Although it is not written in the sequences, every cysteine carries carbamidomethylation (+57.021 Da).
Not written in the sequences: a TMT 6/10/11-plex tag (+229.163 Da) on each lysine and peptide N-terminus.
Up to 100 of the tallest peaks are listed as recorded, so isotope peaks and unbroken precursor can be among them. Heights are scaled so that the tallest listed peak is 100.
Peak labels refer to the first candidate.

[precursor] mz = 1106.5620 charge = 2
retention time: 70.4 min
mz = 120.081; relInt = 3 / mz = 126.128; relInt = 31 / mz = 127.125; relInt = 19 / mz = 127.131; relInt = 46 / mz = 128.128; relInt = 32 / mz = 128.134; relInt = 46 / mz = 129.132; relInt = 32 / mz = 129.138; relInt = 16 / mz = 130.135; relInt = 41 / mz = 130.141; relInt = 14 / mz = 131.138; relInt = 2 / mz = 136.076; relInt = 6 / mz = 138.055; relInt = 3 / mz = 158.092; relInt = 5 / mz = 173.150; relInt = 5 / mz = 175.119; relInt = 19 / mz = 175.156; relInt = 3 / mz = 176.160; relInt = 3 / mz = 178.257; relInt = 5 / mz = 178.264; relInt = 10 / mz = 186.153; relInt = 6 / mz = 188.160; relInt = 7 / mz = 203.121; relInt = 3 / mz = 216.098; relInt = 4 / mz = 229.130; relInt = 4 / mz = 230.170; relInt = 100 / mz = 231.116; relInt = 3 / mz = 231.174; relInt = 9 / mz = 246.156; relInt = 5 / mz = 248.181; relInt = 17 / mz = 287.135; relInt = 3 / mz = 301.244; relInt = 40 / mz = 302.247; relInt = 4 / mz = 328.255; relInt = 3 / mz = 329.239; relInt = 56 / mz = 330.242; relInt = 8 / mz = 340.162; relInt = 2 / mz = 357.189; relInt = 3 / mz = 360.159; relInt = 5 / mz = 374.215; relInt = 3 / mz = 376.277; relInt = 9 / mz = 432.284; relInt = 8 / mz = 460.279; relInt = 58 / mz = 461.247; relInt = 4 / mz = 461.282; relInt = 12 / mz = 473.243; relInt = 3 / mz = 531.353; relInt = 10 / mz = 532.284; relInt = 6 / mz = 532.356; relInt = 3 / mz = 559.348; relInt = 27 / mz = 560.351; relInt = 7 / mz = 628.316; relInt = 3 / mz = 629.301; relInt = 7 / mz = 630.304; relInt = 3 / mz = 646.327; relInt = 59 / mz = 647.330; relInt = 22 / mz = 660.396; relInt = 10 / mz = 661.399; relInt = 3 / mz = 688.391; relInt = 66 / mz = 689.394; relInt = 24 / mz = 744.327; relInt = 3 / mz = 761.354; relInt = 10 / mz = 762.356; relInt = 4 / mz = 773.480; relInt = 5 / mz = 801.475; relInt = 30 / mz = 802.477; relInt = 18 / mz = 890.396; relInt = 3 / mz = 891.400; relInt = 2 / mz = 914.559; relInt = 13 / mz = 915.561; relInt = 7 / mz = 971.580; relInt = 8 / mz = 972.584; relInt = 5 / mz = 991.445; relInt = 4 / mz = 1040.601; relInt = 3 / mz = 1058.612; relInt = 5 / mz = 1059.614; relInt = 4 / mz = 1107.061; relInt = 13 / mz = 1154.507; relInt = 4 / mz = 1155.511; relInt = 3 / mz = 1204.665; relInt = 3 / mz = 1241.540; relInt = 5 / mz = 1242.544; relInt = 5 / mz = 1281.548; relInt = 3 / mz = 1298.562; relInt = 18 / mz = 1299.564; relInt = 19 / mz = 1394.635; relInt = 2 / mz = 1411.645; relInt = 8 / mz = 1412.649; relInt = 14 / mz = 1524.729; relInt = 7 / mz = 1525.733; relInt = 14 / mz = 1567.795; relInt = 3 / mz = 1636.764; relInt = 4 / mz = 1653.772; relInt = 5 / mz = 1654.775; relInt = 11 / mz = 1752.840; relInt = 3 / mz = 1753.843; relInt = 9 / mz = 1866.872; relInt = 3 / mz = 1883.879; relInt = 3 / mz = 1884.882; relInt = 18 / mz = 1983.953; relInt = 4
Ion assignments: 175.12 -> y1 +R | 246.16 -> y2 +A | 374.22 -> y3 +Q | 461.25 -> y4 +S | 532.28 -> y5 +A | 646.33 -> y6 +N | 761.35 -> y7 +D | 890.40 -> y8 +E | 991.45 -> y9 +T | 1154.51 -> y10 +Y | 1241.54 -> y11 +S | 1298.56 -> y12 +G | 1411.65 -> y13 +L | 1524.73 -> y14 +L | 1653.77 -> y15 +E | 1752.84 -> y16 +V | 1883.88 -> y17 +M | 329.24 -> b1 +V | 460.28 -> b2 +M | 559.35 -> b3 +V | 688.39 -> b4 +E | 801.48 -> b5 +L | 914.56 -> b6 +L | 971.58 -> b7 +G | 1058.61 -> b8 +S | 158.09 -> y1-NH3 | 229.13 -> y2-NH3 | 357.19 -> y3-NH3 | 628.32 -> y6-H2O | 629.30 -> y6-NH3 | 744.33 -> y7-NH3 | 1040.60 -> b8-H2O | 301.24 -> a1 | 432.28 -> a2 | 531.35 -> a3 | 660.40 -> a4 | 773.48 -> a5 | 203.12 -> internal MV-CO | 216.10 -> internal SQ | 231.12 -> internal MV | 287.14 -> internal ASQ | 360.16 -> internal MVE | 473.24 -> internal MVEL | 136.08 -> immonium Y | 230.17 -> tag ion | 126.13 -> reporter | 127.13 -> reporter | 127.13 -> reporter | 128.13 -> reporter | 128.13 -> reporter | 129.13 -> reporter | 129.14 -> reporter | 130.14 -> reporter | 130.14 -> reporter | 131.14 -> reporter | 231.17 -> tag ion M+1 | 302.25 -> a1 M+1 | 330.24 -> b1 M+1 | 461.28 -> b2 M+1 | 532.36 -> a3 M+1 | 560.35 -> b3 M+1 | 630.30 -> y6-NH3 M+1 | 647.33 -> y6 M+1 | 661.40 -> a4 M+1 | 689.39 -> b4 M+1 | 762.36 -> y7 M+1 | 802.48 -> b5 M+1 | 891.40 -> y8 M+1 | 915.56 -> b6 M+1 | 972.58 -> b7 M+1 | 1059.61 -> b8 M+1 | 1155.51 -> y10 M+1 | 1242.54 -> y11 M+1 | 1299.56 -> y12 M+1 | 1412.65 -> y13 M+1
Peptide call: VMVELLGSYTEDNASQAR (99%)
Bonds covered: 17 of 17
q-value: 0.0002
Source protein: Eukaryotic translation initiation factor 3 subunit M (Eif3m, G3GZB1)
Position in protein: 184-201
Organism: Cricetulus griseus
Residues whose order the peaks leave open: none

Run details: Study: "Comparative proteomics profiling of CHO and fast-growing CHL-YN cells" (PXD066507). The sample under study is from Cricetulus griseus. Recorded for this sample: tmt channels: CHO-K1-IgG cells, CHL-YN-IgG cells, lung tissue (triplicates); fraction: 12. Digestion protease: trypsin. Data were collected with HCD fragmentation on Orbitrap Fusion Lumos.